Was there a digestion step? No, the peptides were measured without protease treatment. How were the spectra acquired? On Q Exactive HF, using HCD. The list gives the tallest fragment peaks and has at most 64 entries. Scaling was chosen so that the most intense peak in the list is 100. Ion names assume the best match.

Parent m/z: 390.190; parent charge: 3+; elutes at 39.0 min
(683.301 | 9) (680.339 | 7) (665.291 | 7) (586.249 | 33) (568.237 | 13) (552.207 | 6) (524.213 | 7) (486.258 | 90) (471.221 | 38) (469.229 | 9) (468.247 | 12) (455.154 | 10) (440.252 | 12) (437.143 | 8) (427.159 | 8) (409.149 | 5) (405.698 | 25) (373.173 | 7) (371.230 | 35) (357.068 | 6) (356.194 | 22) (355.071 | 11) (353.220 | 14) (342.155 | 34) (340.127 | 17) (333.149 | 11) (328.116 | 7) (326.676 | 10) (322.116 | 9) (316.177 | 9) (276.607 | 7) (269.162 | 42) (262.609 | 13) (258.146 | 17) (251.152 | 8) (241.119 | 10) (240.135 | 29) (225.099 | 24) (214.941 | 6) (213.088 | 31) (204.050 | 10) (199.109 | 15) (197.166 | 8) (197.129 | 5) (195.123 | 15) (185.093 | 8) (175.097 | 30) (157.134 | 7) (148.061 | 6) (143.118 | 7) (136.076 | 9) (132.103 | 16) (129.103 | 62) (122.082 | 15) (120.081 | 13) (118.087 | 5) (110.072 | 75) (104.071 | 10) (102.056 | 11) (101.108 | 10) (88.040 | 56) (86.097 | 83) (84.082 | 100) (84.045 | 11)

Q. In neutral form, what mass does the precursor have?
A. 1167.548 Da, i.e. (m/z − 1.00728) × 3.

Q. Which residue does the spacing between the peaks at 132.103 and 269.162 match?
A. The two peaks differ by 137.059; this matches histidine (H), residue mass 137.059.

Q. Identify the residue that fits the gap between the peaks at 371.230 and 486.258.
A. Gap: 115.028 | Match: aspartate (D) | Residue mass: 115.027

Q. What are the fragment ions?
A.
* 84.045 = Imm-E-H2O
* 84.082 = Imm-K-NH3
* 86.097 = Imm-L/I
* 88.040 = Imm-D
* 101.108 = a1
* 102.056 = Imm-E
* 110.072 = Imm-H
* 132.103 = y1
* 185.093 = int. DP-CO
* 213.088 = int. DP
* 225.099 = int. SH
* 240.135 = b2-H2O
* 241.119 = b2-NH3
* 251.152 = y2-H2O
* 258.146 = b2
* 269.162 = y2
* 322.116 = int. DSH-H2O
* 328.116 = int. DPD
* 333.149 = y6-H2O 2+
* 340.127 = int. DSH
* 342.155 = y6 2+
* 353.220 = b3-H2O
* 356.194 = y3
* 371.230 = b3
* 455.154 = int. DDSH
* 468.247 = b4-H2O
* 469.229 = b4-NH3
* 471.221 = y4
* 486.258 = b4
* 552.207 = int. PDDSH
* 568.237 = y5-H2O
* 586.249 = y5
* 665.291 = y6-H2O
* 683.301 = y6

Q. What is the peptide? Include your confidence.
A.
- KELDPDDSHL - 0.99

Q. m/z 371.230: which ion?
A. Identity of m/z 371.230: b3 - the first 3 residues (KEL), charge 1+.

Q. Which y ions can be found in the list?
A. y1, y2, y3, y4, y5 and y6.